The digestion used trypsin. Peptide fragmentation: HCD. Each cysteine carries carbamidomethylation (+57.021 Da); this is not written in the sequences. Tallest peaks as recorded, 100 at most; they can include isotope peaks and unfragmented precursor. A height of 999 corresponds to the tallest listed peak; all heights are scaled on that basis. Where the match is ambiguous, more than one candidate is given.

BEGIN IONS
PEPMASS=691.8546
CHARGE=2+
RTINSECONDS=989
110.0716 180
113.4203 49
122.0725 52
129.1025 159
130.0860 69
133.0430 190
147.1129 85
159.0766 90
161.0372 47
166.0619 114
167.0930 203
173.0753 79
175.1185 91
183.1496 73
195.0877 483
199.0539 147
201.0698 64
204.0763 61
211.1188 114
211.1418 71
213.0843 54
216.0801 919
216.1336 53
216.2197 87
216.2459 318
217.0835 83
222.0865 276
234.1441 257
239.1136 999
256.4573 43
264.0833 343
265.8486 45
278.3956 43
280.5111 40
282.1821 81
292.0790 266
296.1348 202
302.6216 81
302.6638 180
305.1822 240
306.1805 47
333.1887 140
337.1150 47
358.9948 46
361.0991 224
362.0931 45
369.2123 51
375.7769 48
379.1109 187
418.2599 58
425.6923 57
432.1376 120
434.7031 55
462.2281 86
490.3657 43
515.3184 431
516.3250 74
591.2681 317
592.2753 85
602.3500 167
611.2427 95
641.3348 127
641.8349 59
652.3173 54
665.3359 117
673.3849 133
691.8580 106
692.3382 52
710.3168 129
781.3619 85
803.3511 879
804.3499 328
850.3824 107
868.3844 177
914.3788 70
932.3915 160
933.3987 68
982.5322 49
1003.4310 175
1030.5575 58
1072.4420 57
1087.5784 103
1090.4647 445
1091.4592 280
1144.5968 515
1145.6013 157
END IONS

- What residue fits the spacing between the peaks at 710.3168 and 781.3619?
  A difference of 71.0451 is observed; it matches alanine (A), residue mass 71.0371.

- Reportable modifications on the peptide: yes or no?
  None to report.

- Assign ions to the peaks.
  147.1129 (y1 +K); 234.1441 (y2 +S); 305.1822 (y3 +A); 418.2599 (y4 +L); 515.3184 (y5 +P); 602.3500 (y6 +S); 673.3849 (y7 +A); 1030.5575 (y11); 1087.5784 (y12 +G); 1144.5968 (y13 +G); 641.3348 (y14^2 +H); 239.1136 (b2 +TH); 296.1348 (b3 +G); 611.2427 (b7); 710.3168 (b8 +V); 781.3619 (b9 +A); 868.3844 (b10 +S); 434.7031 (b10^2); 129.1025 (y1-18); 130.0860 (y1-17); 216.1336 (y2-18); 850.3824 (b10-18); 425.6923 (b10-18^2); 211.1188 (a2); 691.8580 (parent^2); 282.1821 (int(PLA)); 369.2123 (int(ASPL)); 110.0716 (imm H); 516.3250 (y5 isotope); 641.8349 (y14^2 isotope); 1145.6013 (y13 isotope)

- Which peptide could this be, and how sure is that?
  THGGGSNVASPLASK
Confidence in the match: 99%
Likely interfering peptide: CMSAEPDEESAR [z=2] - 175.1185 (y1); 292.0790 (b2); 333.1887 (y3); 379.1109 (b3); 462.2281 (y4); 803.3511 (y7); 932.3915 (y8); 1003.4310 (y9); 1090.4647 (y10)